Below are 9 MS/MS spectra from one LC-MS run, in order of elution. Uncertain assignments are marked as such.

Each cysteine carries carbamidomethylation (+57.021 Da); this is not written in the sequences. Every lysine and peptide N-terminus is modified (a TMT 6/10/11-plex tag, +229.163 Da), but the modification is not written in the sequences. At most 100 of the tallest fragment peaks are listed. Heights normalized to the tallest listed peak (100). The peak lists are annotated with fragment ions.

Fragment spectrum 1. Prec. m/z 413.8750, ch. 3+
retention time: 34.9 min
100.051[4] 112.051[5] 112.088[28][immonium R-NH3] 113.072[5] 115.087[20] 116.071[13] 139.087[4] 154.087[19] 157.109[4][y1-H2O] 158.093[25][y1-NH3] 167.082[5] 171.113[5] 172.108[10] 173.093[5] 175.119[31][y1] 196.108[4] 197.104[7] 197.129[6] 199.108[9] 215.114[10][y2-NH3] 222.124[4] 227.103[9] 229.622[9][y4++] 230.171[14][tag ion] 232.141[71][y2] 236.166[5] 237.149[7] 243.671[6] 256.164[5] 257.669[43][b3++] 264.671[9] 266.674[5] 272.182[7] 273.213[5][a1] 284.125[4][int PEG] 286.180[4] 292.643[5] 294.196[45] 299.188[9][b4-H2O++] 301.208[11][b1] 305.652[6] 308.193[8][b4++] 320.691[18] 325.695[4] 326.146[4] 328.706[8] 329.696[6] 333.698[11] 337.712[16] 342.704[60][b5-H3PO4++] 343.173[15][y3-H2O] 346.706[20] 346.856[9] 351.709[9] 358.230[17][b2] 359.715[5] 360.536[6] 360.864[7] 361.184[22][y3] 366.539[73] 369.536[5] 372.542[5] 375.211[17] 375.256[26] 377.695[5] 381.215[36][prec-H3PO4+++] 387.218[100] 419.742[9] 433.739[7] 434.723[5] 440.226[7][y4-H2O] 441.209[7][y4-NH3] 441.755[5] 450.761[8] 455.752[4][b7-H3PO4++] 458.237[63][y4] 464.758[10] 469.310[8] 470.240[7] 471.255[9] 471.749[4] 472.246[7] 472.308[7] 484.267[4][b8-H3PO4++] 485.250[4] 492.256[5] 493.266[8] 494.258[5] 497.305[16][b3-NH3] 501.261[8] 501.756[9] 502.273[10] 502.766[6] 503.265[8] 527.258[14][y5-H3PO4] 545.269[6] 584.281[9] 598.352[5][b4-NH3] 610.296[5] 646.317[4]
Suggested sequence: AGRTS[+79.9663]PEGR [0.90] / AGRT[+79.9663]SPEGR [0.10]
Localization is not certain.

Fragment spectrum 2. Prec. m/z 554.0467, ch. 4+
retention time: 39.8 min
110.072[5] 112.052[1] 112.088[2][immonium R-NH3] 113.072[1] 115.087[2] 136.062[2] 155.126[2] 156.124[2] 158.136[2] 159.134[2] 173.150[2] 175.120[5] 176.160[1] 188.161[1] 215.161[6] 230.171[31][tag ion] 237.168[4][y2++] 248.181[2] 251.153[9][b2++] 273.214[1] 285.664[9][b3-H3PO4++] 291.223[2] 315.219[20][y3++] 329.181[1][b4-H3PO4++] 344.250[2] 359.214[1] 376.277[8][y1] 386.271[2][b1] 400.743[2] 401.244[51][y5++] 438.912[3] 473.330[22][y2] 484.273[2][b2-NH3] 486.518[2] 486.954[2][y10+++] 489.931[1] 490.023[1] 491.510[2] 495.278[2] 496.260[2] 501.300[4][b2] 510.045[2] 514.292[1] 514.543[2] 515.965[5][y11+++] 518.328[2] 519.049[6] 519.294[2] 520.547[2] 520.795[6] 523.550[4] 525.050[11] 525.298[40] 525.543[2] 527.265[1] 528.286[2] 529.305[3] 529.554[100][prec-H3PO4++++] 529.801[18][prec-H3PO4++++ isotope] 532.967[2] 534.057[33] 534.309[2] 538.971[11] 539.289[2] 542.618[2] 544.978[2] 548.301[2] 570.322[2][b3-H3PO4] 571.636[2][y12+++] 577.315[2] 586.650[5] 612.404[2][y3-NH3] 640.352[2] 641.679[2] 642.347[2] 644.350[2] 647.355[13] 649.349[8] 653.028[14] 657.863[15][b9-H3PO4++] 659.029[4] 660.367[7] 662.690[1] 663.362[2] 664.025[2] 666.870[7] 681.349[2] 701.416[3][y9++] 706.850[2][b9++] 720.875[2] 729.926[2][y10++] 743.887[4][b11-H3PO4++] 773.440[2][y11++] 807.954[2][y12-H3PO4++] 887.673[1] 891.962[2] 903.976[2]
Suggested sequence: RDS[+79.9663]SGGAKDGDRPK [0.95]

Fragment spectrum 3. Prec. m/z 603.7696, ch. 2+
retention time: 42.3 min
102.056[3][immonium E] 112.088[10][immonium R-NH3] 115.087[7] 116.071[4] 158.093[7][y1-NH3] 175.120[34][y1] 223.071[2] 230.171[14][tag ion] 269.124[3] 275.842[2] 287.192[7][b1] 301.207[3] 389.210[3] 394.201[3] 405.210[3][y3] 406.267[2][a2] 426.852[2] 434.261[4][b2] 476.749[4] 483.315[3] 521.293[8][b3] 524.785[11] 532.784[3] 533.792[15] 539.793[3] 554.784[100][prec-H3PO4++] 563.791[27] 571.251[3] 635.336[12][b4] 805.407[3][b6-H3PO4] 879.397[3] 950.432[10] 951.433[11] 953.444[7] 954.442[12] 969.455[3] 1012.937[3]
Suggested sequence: GFSNS[+79.9663]TER [0.95] / GFSNST[+79.9663]ER [0.05]
Localization is not certain.

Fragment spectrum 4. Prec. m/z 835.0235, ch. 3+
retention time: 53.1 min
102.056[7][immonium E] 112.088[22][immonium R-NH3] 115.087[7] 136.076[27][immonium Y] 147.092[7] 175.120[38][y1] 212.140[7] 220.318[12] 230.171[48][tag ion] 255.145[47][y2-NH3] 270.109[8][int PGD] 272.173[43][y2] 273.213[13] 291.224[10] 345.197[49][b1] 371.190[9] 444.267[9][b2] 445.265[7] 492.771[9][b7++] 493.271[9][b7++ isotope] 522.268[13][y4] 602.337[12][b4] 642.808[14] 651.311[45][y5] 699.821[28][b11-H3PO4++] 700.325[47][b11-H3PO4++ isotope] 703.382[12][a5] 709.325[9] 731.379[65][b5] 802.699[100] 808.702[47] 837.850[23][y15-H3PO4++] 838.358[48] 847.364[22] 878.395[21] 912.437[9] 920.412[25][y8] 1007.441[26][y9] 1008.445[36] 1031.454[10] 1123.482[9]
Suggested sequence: DVGTEPRS[+79.9663]DDDSPGDESYPR [0.98]

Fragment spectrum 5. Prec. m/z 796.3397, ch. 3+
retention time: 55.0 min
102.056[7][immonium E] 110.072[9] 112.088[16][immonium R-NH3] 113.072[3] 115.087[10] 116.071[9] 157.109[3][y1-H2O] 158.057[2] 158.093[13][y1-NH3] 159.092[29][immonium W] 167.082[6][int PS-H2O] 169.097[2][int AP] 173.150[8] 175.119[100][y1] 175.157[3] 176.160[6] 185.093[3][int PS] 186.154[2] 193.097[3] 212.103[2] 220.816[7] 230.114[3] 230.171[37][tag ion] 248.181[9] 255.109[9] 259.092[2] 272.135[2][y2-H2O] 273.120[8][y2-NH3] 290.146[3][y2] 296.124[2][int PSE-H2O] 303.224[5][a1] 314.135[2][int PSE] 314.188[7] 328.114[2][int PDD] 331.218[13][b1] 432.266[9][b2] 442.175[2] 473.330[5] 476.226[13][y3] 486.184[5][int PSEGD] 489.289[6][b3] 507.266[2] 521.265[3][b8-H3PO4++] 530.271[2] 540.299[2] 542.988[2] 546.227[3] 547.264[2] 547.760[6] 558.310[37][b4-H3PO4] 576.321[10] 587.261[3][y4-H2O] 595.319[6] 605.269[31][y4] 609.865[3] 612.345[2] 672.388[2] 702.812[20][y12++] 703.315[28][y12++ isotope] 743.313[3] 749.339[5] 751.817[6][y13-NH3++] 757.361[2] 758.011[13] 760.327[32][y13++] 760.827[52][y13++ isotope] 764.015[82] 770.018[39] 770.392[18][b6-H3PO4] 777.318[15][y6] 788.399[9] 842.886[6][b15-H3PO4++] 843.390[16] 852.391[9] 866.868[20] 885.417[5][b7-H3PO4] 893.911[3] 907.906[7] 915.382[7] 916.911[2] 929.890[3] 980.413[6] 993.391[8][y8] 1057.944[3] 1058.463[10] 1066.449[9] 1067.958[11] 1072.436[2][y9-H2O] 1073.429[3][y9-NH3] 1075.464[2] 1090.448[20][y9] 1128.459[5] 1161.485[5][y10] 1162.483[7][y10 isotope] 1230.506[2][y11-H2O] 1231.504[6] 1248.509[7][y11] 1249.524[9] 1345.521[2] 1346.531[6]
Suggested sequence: TTGS[+79.9663]PDDRSAPSEGDEWDR [0.99]

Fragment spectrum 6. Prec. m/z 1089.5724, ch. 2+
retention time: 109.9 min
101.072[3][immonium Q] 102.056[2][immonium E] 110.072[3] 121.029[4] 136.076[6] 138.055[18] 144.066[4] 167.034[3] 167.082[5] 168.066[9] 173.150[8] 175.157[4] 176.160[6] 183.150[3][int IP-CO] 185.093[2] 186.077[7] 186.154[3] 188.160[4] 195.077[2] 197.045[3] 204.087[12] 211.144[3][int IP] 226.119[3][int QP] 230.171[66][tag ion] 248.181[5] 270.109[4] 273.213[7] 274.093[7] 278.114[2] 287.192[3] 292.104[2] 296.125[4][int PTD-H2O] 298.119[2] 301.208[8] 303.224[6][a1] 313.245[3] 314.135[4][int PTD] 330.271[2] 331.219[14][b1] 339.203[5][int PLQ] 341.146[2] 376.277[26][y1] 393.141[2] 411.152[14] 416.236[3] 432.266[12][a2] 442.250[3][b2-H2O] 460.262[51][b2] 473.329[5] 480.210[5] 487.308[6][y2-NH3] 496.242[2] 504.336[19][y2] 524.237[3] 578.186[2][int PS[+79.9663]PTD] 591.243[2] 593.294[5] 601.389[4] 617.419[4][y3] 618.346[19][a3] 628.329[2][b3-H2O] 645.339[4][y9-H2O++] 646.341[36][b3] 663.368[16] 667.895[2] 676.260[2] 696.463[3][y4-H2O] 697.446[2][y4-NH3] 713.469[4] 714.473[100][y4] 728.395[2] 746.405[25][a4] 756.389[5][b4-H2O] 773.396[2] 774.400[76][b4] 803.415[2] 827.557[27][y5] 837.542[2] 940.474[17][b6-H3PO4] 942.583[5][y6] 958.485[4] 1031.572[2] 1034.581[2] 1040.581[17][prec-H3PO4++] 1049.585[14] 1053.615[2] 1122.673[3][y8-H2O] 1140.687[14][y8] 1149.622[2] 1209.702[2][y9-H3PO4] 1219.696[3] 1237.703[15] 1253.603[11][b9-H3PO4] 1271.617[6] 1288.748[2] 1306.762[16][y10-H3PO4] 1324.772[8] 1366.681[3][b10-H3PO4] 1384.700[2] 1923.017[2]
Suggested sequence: TEWQPS[+79.9663]PTDIPLQK [0.98]

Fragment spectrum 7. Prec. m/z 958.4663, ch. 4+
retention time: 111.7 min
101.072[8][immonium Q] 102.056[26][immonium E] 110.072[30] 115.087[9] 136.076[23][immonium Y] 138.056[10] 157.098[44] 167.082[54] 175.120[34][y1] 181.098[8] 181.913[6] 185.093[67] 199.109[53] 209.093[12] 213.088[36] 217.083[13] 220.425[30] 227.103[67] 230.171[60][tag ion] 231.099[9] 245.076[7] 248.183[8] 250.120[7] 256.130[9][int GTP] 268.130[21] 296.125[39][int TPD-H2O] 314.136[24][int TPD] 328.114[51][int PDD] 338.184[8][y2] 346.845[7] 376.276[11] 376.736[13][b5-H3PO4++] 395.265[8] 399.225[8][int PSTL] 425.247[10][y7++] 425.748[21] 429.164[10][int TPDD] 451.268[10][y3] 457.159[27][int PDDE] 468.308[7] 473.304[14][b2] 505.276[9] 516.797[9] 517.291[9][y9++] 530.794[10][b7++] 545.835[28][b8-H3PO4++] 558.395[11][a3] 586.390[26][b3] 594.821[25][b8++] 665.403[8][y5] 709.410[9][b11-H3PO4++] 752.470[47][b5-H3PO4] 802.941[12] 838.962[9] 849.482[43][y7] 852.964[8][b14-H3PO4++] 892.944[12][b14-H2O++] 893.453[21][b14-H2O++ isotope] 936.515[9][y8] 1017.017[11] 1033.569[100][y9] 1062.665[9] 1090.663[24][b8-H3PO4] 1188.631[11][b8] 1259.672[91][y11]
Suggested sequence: SRIPS[+79.9663]PLQPETEGTPDDEPSEPEPSPSTLIYR [0.90]

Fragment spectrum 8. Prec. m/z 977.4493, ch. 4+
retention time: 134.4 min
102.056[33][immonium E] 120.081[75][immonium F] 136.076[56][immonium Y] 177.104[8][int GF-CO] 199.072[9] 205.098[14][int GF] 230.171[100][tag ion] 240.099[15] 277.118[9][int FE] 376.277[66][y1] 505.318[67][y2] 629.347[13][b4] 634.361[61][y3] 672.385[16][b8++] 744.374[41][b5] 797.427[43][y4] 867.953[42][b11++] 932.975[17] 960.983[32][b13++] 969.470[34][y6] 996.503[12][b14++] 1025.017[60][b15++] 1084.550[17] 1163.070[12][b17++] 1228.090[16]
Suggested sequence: QGVDDIEKFEDEGAGFEES[+79.9663]SETGDYEEK [0.35] / QGVDDIEKFEDEGAGFEESS[+79.9663]ETGDYEEK [0.35] / QGVDDIEKFEDEGAGFEESSET[+79.9663]GDYEEK [0.20]
Localization is not certain.

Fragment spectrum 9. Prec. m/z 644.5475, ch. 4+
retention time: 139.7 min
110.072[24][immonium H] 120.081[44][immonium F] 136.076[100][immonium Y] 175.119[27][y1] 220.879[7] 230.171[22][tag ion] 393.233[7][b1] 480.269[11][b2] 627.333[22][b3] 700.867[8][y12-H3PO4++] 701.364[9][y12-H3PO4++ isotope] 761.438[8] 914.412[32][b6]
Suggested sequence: YSFDGDYGALFQSHS[+79.9663]YPRR [0.45] / YSFDGDYGALFQS[+79.9663]HSYPRR [0.40]
Localization is not certain.

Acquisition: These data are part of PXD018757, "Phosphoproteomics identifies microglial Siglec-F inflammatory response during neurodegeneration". The sample originates from Mus musculus. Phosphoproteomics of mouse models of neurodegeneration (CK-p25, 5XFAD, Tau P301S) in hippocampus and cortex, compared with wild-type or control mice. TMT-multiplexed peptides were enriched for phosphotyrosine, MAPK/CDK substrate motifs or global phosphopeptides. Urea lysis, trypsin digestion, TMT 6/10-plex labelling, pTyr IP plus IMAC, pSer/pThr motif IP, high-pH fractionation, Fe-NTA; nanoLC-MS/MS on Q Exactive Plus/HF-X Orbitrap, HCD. Recorded for this sample: method: TMT labelled, phosphopeptide enrichment, LC-MS/MS. Proteins were subjected to digestion with trypsin. Acquired with HCD fragmentation.